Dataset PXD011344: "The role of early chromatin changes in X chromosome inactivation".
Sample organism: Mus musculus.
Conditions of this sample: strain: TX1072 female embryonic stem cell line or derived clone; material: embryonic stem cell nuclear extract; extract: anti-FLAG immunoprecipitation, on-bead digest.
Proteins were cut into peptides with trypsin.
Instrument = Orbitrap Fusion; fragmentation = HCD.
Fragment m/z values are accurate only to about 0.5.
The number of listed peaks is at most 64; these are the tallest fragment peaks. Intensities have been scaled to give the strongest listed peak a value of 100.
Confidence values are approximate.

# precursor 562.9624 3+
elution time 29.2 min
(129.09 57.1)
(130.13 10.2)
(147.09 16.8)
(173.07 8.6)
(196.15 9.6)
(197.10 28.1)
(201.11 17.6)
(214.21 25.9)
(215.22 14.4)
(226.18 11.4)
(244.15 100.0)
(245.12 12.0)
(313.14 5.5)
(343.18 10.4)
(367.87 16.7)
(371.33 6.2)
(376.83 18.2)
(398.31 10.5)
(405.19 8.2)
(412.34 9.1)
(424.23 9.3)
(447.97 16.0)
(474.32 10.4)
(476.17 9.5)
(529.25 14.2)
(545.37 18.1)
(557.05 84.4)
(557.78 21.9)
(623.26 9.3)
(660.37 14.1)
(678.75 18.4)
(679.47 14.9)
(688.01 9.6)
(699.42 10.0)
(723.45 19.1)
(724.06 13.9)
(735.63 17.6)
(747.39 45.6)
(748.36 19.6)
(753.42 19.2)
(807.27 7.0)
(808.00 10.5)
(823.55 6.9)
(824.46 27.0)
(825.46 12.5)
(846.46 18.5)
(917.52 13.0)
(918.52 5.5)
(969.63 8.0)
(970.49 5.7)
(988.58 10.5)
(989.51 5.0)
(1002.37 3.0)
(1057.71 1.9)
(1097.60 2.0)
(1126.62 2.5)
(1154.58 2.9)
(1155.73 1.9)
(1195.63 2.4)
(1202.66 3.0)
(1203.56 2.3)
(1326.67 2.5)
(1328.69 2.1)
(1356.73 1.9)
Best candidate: QLAEEKAAVSDAMVPK (0.99)
Mods: none | Formula: C72H123N19O25S | Calculated monoisotopic mass: 1685.8658 Da | Explained intensity: 63% | Backbone bonds with an ion: 13 of 15 | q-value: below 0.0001 | Taxon: Mus musculus | Observed mass: 1685.865 Da | Order not fixed by the main ion series: Q1-L2, E5-K6
Fragment assignments: 244.15 y2 | 557.05 prec-H2O³⁺ | 129.09 y1-H2O | 747.39 y7 | 824.46 b8-NH3 | 214.21 a2 | 748.36 y7 M+1 | 753.42 b7-NH3 | 723.45 y14²⁺ | 846.46 y8 | 545.37 y5 | 147.09 y1 | 660.37 y6 | 917.52 y9 | 825.46 b8-NH3 M+1 | 226.18 y2-H2O | 988.58 y10 | 343.18 y3 | 474.32 y4 | 699.42 b6 | 688.01 y13²⁺ | 623.26 y12²⁺ | 412.34 b8-H2O²⁺ | 823.55 b8-H2O | 313.14 b3 | 918.52 y9 M+1 | 989.51 y10 M+1 | 1326.67 b13-H2O | 1195.63 b12-H2O | 1356.73 y13-H2O